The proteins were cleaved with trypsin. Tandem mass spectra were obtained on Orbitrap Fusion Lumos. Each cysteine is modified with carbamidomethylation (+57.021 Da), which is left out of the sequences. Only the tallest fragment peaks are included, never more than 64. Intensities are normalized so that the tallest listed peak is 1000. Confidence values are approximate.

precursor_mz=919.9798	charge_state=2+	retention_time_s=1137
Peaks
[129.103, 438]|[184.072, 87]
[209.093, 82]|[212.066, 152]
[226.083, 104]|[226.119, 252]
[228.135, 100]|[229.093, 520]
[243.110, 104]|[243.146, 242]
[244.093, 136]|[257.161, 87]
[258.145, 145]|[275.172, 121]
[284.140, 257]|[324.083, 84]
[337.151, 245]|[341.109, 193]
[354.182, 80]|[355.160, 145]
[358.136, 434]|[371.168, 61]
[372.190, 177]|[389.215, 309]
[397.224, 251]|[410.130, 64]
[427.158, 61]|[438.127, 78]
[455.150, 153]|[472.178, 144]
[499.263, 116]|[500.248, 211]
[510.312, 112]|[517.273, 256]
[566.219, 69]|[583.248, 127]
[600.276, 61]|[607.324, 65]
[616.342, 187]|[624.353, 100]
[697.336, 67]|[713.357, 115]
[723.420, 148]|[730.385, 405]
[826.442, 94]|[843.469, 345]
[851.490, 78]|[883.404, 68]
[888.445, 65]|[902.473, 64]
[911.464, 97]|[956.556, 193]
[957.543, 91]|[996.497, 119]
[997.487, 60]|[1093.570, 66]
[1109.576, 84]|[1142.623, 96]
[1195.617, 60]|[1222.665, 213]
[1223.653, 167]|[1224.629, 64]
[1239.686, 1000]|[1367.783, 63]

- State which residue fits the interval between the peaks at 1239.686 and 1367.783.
  The peaks are 128.097 apart, matching lysine (K) with residue mass 128.095.

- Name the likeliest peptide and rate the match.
  NNENKPWIINVQNQK
Confidence: firm, 99%

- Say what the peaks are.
  275.172 y2, 389.215 y3, 517.273 y4, 616.342 y5, 730.385 y6, 843.469 y7, 956.556 y8, 1142.623 y9, 1239.686 y10, 1367.783 y11, 229.093 b2, 358.136 b3, 472.178 b4, 600.276 b5, 883.404 b7, 996.497 b8, 1109.576 b9, 129.103 y1-18, 257.161 y2-18, 258.145 y2-17, 372.190 y3-17, 499.263 y4-18, 500.248 y4-17, 713.357 y6-17, 826.442 y7-17, 1222.665 y10-17, 212.066 b2-17, 341.109 b3-17, 455.150 b4-17, 583.248 b5-17, 911.464 parent-17^2+, 226.083 int. NE-18, 228.135 int. IN, 243.110 int. QN, 243.146 int. NK, 244.093 int. NE, 284.140 int. PW, 371.168 int. QNQ, 397.224 int. PWI, 510.312 int. PWII, 624.353 int. PWIIN, 723.420 int. PWIINV

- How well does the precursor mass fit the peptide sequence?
  theoretical_mz=919.9790; error=+0.8 ppm.